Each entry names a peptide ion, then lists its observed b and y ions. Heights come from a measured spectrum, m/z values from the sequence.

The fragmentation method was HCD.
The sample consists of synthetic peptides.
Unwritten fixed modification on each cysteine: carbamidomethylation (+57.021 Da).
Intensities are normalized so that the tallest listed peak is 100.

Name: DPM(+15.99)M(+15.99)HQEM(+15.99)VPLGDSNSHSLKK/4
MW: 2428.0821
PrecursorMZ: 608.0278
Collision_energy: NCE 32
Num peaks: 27
147.11 11 y1
213.09 2 b2
275.21 5 y2
386.64 3 b6²⁺
428.23 29 y12³⁺
450.75 11 y8²⁺
451.16 17 b7²⁺
475.32 6 y4
507.16 10 b4
524.68 33 b8²⁺
536.77 24 y10²⁺
574.21 5 b9²⁺
593.31 15 y11²⁺
612.38 6 y5
641.84 100 y12²⁺
644.22 3 b5
691.38 9 y13²⁺
699.41 3 y6
813.46 3 y7
900.49 6 y8
901.32 4 b7
1015.52 4 y9
1048.35 6 b8
1072.54 20 y10
1147.42 4 b9
1185.62 9 y11
1282.68 4 y12

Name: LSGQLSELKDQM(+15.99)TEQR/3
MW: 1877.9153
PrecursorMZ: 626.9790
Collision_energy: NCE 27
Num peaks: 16
175.12 8 y1
201.12 28 b2
386.20 25 b4
499.29 14 b5
526.25 14 y8²⁺
533.27 8 y4
582.79 17 y9²⁺
647.31 11 y10²⁺
690.82 99 y11²⁺
715.36 10 b7
747.37 81 y12²⁺
788.88 11 b14²⁺
811.40 6 y13²⁺
839.91 100 y14²⁺
883.42 98 y15²⁺
923.39 14 y7

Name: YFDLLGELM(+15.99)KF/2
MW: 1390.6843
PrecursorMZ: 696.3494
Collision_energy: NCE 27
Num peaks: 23
166.09 4 y1
294.18 22 y2
311.14 33 b2
426.17 100 b3
427.23 1 y7²⁺
441.22 16 y3
483.77 1 y8²⁺
539.25 30 b4
554.30 14 y4
613.81 1 b10²⁺
614.82 2 y10²⁺
652.33 13 b5
683.34 8 y5
709.36 2 b6
740.36 100 y6
838.40 4 b7
853.45 53 y7
951.48 3 b8
966.53 20 y8
1081.56 62 y9
1098.52 4 b9
1226.61 1 b10
1228.63 10 y10

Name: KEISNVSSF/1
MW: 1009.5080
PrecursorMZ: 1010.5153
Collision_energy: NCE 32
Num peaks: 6
258.14 20 b2
371.23 34 b3
458.26 29 b4
671.37 100 b6
758.40 34 b7
845.44 25 b8

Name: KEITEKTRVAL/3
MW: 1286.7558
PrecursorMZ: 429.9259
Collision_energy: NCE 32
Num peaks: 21
132.10 23 y1
203.14 8 y2
258.14 5 b2
302.21 1 y3
344.23 11 y6²⁺
371.23 17 b3
408.75 4 y7²⁺
458.31 14 y4
459.27 26 y8²⁺
472.28 5 b4
493.79 6 b8²⁺
515.82 25 y9²⁺
543.32 3 b9²⁺
559.36 100 y5
578.84 9 b10²⁺
580.34 44 y10²⁺
601.32 6 b5
687.45 39 y6
729.41 3 b6
816.49 18 y7
917.54 28 y8

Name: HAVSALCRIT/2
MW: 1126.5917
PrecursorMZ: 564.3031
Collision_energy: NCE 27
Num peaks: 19
120.07 13 y1
209.10 88 b2
233.15 4 y2
290.17 15 b6²⁺
308.17 27 b3
370.18 1 b7²⁺
389.25 2 y3
395.20 6 b4
448.23 15 b8²⁺
466.24 4 b5
495.77 1 y9²⁺
504.77 29 b9²⁺
549.28 7 y4
579.32 5 b6
662.37 9 y5
733.40 12 y6
820.43 60 y7
919.50 100 y8
990.54 46 y9

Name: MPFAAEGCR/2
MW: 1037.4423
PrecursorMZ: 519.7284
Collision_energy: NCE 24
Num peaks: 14
175.12 2 y1
229.10 8 b2
376.17 15 b3
392.17 9 y3
405.68 12 y7²⁺
447.21 8 b4
454.21 100 y8²⁺
518.24 5 b5
521.21 10 y4
592.25 30 y5
647.29 4 b6
663.29 31 y6
810.36 40 y7
907.41 32 y8

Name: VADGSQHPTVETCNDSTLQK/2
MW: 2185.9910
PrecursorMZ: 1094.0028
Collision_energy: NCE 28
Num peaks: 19
147.11 3 y1
275.17 18 y2
388.26 13 y3
489.30 6 y4
558.25 6 b6
576.34 28 y5
695.31 100 b7
815.38 14 y14²⁺
893.41 6 b9
951.44 94 y17²⁺
956.92 5 b18²⁺
965.44 7 y8
992.48 18 b10
1008.95 20 y18²⁺
1020.95 17 b19²⁺
1066.48 17 y9
1121.52 13 b11
1195.53 16 y10
1492.69 65 y13

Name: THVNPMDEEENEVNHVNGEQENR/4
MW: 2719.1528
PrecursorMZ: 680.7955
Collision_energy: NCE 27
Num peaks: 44
175.12 2 y1
239.11 14 b2
273.64 1 y4²⁺
275.14 18 b5²⁺
289.16 10 y2
338.18 13 b3
340.66 4 b6²⁺
366.67 2 y6²⁺
398.18 13 b7²⁺
418.20 7 y3
452.23 100 b4
462.70 13 b8²⁺
513.57 2 y13³⁺
527.22 8 b9²⁺
541.75 10 y9²⁺
546.26 16 y4
549.28 41 b5
556.58 1 y14³⁺
591.74 4 b10²⁺
598.77 26 y10²⁺
642.61 1 y16³⁺
648.31 42 y11²⁺
663.62 3 b17³⁺
675.31 7 y5
680.32 48 b6
712.83 24 y12²⁺
732.33 11 y6
756.99 5 y19³⁺
769.85 78 y13²⁺
795.35 35 b7
834.37 55 y14²⁺
846.37 26 y7
888.37 1 b15²⁺
898.89 31 y15²⁺
924.39 28 b8
937.90 2 b16²⁺
945.44 12 y8
963.41 15 y16²⁺
994.92 4 b17²⁺
1020.93 45 y17²⁺
1053.43 18 b9
1082.50 4 y9
1182.47 6 b10
1196.54 6 y10

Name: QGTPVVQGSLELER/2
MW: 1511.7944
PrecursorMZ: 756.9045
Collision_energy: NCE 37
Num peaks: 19
175.12 32 y1
186.09 25 b2
287.14 27 b3
304.16 6 y2
417.25 20 y3
483.26 3 b5
546.29 9 y4
582.32 2 b6
613.84 6 y11²⁺
659.37 7 y5
746.40 14 y6
803.43 76 y7
931.48 79 y8
1030.55 100 y9
1129.62 21 y10
1209.65 5 b12
1226.67 100 y11
1327.72 5 y12
1384.74 4 y13

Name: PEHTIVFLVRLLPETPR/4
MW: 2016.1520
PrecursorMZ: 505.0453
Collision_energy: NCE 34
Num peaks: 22
175.12 15 y1
233.11 4 b4²⁺
272.17 15 y2
289.65 7 b5²⁺
300.16 12 y5²⁺
364.16 17 b3
373.22 20 y3
465.21 28 b4
491.30 4 y8²⁺
502.26 12 y4
540.83 26 y9²⁺
578.29 14 b5
596.85 7 b10²⁺
597.37 56 y10²⁺
599.31 33 y5
653.39 6 b11²⁺
670.91 100 y11²⁺
677.36 9 b6
712.40 5 y6
720.44 46 y12²⁺
776.98 4 y13²⁺
825.48 8 y7

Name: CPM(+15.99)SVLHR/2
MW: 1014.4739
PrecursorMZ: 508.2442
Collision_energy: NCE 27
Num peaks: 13
175.12 36 y1
258.09 18 b2
312.18 25 y2
379.70 32 y6²⁺
405.13 6 b3
425.26 39 y3
428.23 100 y7²⁺
524.33 12 y4
591.23 5 b5
611.36 52 y5
758.40 33 y6
841.37 12 b7
855.45 5 y7

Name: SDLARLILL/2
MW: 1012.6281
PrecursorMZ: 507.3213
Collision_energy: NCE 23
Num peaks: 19
132.10 32 y1
203.07 10 b2
245.19 51 y2
316.15 6 b3
328.69 5 b6²⁺
358.27 1 y3
385.23 19 b7²⁺
387.19 1 b4
406.29 4 y7²⁺
441.77 20 b8²⁺
471.35 1 y4
543.29 5 b5
627.46 6 y5
656.37 20 b6
698.49 17 y6
769.46 100 b7
811.58 16 y7
882.54 57 b8
926.60 1 y8

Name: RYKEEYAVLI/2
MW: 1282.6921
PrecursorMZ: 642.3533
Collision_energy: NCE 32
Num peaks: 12
132.10 17 y1
245.19 85 y2
353.68 12 b5²⁺
435.21 19 b6²⁺
470.73 86 b7²⁺
520.26 61 b8²⁺
577.31 23 b4
706.35 31 b5
869.42 18 b6
940.45 94 b7
1039.52 100 b8
1152.60 23 b9